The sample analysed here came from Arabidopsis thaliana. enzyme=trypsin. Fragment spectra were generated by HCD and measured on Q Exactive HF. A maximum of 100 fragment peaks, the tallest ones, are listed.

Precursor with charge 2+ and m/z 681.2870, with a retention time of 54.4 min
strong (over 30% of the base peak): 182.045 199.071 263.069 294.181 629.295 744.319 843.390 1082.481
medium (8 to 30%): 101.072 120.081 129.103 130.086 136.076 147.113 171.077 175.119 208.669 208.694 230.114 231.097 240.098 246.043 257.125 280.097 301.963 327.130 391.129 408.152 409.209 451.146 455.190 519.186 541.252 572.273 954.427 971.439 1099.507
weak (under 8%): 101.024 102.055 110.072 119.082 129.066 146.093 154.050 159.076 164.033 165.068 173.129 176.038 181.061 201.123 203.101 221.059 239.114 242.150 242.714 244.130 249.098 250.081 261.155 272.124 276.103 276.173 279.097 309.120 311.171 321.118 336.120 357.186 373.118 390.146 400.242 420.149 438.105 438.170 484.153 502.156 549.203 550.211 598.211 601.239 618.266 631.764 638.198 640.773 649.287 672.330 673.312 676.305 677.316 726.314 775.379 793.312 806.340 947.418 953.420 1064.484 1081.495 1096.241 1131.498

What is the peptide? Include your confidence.
1. DM[Oxidation]QQVDGYDFK (99%)

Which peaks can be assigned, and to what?
101.072 -> imm Q | 120.081 -> imm F | 129.103 -> y1-H2O | 130.086 -> y1-NH3 | 136.076 -> imm Y | 147.113 -> y1 | 199.071 -> b2-CH4SO | 257.125 -> internal-QQ | 263.069 -> b2 | 272.124 -> internal-VDG | 276.103 -> internal-M[Oxidation]Q | 276.173 -> y2-H2O | 279.097 -> internal-YD | 294.181 -> y2 | 327.130 -> b3-CH4SO | 336.120 -> internal-DGY | 373.118 -> b3-H2O | 391.129 -> b3 | 409.209 -> y3 | 451.146 -> internal-DGYD | 455.190 -> b4-CH4SO | 502.156 -> b4-NH3 | 519.186 -> b4 | 541.252 -> y9-H2O 2+ | 572.273 -> y4 | 629.295 -> y5 | 649.287 -> precursor-CH4SO 2+ | 726.314 -> y6-H2O | 744.319 -> y6 | 843.390 -> y7 | 954.427 -> y8-NH3 | 971.439 -> y8 | 1081.495 -> y9-H2O | 1082.481 -> y9-NH3 | 1099.507 -> y9

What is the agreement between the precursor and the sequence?
Expected m/z 681.2875; deviation -0.8 ppm.